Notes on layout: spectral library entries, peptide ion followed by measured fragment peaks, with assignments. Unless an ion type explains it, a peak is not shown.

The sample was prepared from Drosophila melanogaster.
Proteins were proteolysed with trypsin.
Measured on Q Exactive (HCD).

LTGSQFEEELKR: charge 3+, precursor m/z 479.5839
101.071 49 Q immonium
102.055 15 E immonium
120.081 48 F immonium
158.092 15 y1-NH3
159.076 24 int TG
175.119 81 y1
187.144 71 a2
215.139 30 b2
216.097 19 int SQ
303.212 15 y2
416.297 22 y3
530.775 29 y8-H2O++
531.270 47 y8-NH3++
545.342 30 y4
583.293 16 y9++
611.806 29 y10++
662.332 29 y11++
674.381 60 y5
785.411 15 y6-H2O
803.423 80 y6
950.491 100 y7
1061.527 14 y8-NH3
P(correct): 99%

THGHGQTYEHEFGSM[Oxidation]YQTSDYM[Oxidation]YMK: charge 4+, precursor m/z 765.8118
239.114 53 b2
292.128 15 int YQ
296.136 13 b3
433.195 14 b4
441.217 21 y3
524.254 12 y4-CH4SO
574.747 20 b10++
588.255 14 y4
639.268 47 b11++
712.801 18 b12++
713.299 21 b12++ isotope
741.315 29 b13++
751.315 26 y5
775.824 100 b14-H2O++
784.830 44 b14++
802.344 16 y6-CH4SO
849.342 43 b15-H2O++
858.348 44 b15++
866.346 24 y6
882.382 10 b8
889.375 32 y7-CH4SO
939.879 12 b16++
953.374 46 y7
990.423 46 y8-CH4SO
1011.427 29 b9
1054.422 63 y8
1165.453 15 y9-NH3
1277.528 11 b11
P(correct): 90%
Alternative assignments: THGHGQTYEHEFGSM[Oxidation]YQTSDYMYM[Oxidation]K (10%)